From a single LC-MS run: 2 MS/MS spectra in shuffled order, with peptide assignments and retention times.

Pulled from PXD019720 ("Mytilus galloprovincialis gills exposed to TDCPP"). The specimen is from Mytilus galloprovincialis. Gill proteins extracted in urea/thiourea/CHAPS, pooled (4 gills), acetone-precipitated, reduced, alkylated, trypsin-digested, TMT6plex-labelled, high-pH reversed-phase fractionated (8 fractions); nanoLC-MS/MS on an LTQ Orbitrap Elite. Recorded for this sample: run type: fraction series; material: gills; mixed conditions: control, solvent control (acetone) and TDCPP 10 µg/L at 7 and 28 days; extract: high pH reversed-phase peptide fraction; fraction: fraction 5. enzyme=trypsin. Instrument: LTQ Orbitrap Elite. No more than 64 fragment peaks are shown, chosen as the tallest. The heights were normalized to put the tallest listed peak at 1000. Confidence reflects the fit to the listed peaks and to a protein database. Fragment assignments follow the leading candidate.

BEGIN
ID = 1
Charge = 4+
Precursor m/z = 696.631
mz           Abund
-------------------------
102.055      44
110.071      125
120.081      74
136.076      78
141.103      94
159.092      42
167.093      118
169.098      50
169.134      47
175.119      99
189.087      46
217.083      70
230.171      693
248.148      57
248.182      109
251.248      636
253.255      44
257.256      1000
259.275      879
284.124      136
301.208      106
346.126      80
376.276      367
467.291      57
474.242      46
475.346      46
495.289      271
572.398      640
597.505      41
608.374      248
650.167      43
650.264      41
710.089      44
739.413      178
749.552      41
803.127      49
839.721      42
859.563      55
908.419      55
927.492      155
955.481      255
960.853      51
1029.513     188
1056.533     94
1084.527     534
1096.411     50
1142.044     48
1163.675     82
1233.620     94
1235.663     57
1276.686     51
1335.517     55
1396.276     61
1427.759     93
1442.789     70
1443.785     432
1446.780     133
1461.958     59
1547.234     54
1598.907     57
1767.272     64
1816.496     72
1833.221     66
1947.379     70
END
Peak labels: y1 +K[+229.1629] 376.276; y2 +V 475.346; y3 +P 572.398; b1 +[+229.1629]-A 301.208; b2 +H[+57.0215] 495.289; b2++ 248.148; b3 +L 608.374; b4 +M 739.413; b6 +SE 955.481; b7 +E 1084.527; a2 467.291; a6 927.492; a7 1056.533; internal PAD 284.124; internal SEE 346.126; imm. E 102.055; imm. H 110.071; imm. W 159.092; tag ion 230.171
Interpretation: [+229.1629]-AH[+57.0215]LMSEEVPADWDSK[+229.1629]PVK[+229.1629]
ID confidence: 0.90
Retention time: 121.3 min

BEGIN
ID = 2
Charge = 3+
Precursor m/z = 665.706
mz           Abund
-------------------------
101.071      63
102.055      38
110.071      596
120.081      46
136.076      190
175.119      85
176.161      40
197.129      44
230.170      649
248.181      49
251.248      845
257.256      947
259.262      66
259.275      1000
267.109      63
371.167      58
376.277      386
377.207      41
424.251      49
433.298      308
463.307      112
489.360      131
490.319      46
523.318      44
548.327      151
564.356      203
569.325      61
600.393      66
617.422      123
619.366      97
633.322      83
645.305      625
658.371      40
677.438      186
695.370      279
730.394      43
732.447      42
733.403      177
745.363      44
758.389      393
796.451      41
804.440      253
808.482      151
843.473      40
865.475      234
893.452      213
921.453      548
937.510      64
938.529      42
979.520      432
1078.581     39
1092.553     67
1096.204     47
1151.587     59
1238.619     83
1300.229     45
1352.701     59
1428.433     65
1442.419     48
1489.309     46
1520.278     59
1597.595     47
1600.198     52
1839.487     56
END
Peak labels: y1 +K[+229.1629] 376.277; y2 +G 433.298; y3 +D 548.327; y4 +A 619.366; y5 +N 733.403; y6 +A 804.440; b1 +[+229.1629]-H[+57.0215] 424.251; b2 +V 523.318; b4 +GD 695.370; b6 +LG 865.475; b7 +N 979.520; b8 +V 1078.581; imm. H 110.071; tag ion 230.170
Interpretation: [+229.1629]-H[+57.0215]VGDLGNVLANADGK[+229.1629]
ID confidence: 0.90
Retention time: 119.2 min